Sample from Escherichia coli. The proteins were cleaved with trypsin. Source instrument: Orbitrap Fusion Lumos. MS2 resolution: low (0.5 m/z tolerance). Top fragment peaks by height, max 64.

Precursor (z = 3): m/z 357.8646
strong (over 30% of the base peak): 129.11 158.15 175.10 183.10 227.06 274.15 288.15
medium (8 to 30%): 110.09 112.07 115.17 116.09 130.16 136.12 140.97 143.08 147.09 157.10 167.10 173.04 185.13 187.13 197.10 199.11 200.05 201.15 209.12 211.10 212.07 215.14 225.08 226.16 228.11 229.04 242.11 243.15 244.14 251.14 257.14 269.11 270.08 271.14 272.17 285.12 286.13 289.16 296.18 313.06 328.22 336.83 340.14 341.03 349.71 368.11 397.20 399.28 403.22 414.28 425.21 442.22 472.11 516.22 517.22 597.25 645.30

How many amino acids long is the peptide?
Peptide length = 9 residues.

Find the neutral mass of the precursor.
It comes to 1070.572 Da, via (m/z − 1.00728) × 3.

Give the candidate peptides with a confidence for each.
SPEIKNDIR (confidence 0.99)

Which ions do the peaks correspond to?
157.10 a2 or y1-H2O, 167.10 b2-H2O, 175.10 y1, 185.13 b2, 286.13 a3, 288.15 y2, 403.22 y3, 645.30 y5

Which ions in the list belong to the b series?
b2.

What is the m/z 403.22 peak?
m/z 403.22 = y3; the last 3 residues (DIR), charge 1+.

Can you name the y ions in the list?
y1, y2, y3 and y5.

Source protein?
CDP-diacylglycerol--serine O-phosphatidyltransferase PssA (pssA, P23830), residues 208 to 216.